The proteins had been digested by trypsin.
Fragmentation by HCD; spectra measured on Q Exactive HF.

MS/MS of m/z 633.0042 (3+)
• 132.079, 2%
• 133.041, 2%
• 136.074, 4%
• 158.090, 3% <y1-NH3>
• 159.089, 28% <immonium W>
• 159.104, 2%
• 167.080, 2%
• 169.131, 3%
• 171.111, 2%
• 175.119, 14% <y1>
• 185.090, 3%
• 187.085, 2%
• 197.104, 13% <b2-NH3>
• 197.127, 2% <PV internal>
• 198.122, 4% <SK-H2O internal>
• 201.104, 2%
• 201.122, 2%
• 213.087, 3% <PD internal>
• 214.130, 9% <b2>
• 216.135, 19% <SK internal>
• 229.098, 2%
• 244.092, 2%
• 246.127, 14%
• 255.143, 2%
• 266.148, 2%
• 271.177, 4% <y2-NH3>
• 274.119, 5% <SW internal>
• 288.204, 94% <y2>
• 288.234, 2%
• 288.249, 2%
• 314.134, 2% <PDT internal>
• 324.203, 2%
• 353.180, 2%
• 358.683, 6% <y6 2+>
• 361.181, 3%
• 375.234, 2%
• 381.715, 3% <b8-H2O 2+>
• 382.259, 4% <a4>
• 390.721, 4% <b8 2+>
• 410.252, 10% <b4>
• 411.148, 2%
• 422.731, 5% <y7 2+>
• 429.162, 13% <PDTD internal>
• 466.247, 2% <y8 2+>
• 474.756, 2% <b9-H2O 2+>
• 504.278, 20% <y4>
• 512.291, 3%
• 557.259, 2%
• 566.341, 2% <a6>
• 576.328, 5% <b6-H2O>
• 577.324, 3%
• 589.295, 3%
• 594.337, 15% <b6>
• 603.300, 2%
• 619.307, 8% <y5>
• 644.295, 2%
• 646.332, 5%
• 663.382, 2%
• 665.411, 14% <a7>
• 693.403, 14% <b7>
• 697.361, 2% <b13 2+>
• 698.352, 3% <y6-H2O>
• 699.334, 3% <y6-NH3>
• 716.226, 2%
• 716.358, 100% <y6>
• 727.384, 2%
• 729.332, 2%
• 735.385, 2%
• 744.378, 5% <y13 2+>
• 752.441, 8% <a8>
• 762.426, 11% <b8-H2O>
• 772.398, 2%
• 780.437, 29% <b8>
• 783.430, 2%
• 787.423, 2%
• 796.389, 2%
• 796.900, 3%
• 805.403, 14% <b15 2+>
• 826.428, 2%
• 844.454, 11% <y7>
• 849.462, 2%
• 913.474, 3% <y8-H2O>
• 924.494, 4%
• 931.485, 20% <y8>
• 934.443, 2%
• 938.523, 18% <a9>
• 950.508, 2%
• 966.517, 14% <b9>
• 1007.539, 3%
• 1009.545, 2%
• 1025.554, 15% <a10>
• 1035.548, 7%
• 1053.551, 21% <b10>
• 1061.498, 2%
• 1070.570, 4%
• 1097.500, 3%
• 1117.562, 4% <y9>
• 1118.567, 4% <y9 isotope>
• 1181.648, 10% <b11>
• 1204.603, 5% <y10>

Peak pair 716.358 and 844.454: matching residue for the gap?
The two peaks differ by 128.096; this matches lysine (K), residue mass 128.095.

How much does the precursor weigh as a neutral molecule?
That works out to 1895.991 Da: (m/z − 1.00728) × 3.

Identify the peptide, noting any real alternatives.
GRPVPSVSWSKPDTDLR
Chance of being right: 99%